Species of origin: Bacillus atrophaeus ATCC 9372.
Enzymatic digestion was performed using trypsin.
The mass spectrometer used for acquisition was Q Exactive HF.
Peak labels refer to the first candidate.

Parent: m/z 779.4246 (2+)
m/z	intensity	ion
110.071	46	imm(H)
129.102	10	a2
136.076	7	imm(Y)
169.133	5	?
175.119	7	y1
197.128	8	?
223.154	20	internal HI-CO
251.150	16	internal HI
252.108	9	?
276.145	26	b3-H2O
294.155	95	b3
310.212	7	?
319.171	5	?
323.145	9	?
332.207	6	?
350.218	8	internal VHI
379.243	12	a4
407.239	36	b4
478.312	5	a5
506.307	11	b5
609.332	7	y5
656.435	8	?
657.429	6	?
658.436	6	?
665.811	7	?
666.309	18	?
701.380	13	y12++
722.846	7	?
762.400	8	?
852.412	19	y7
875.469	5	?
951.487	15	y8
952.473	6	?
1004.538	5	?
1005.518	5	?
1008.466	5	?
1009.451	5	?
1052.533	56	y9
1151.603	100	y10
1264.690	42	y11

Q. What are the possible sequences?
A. {"GVHIVTVNEYLASR": "99%"}

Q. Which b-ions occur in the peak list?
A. b3, b4 and b5.

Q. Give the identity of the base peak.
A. m/z 1151.603: y10, the last 10 residues (VTVNEYLASR), charge 1+.

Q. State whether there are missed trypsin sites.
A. Missed sites: 0.

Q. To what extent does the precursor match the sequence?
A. The theoretical value, m/z 779.4228, yields a relative error of +2.3 ppm.